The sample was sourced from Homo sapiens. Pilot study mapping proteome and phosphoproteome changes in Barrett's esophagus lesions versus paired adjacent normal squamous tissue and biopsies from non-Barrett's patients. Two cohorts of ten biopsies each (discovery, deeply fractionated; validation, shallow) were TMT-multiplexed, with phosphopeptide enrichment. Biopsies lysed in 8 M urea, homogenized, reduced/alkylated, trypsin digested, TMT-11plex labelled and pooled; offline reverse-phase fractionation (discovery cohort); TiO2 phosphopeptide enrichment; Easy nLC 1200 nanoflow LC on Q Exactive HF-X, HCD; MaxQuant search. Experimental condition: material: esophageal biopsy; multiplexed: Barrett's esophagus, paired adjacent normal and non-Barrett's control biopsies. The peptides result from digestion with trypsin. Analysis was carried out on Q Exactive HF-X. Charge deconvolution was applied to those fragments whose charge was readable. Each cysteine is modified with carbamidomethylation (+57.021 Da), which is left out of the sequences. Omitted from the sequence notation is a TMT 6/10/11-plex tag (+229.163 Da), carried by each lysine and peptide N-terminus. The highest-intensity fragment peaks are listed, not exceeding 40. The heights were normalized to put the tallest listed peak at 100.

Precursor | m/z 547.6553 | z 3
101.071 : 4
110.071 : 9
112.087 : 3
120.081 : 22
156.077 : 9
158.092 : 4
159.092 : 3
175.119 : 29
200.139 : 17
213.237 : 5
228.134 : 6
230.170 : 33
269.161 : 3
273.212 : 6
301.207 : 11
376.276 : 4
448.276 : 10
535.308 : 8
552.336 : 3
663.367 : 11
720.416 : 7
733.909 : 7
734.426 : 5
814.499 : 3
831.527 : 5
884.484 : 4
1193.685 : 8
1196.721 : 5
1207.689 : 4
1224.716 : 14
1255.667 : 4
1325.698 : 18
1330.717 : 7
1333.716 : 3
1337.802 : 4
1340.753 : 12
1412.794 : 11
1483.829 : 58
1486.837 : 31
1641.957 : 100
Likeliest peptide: AFSQFGKLER [0.99]
PTMs: only the fixed ones
Theoretical neutral mass: 1639.9452 Da
Backbone bonds with an ion: 8 of 9
From protein: Heterogeneous nuclear ribonucleoprotein Q (SYNCRIP, O60506)
Precursor neutral mass: 1639.944 Da
Residues the ladder does not order: G6-K7
Peak annotations: 101.07 [imm(Q)]; 112.09 [imm(R-17)]; 120.08 [imm(F)]; 158.09 [y1-17]; 175.12 [y1]; 230.17 [intact tag]; 273.21 [a1]; 301.21 [b1]; 448.28 [b2]; 535.31 [b3]; 663.37 [b4]; 814.50 [y5-17]; 831.53 [y5]; 1193.69 [y8]; 1196.72 [a7]; 1207.69 [b7-17]; 1224.72 [b7]; 1337.80 [b8]; 1340.75 [y9]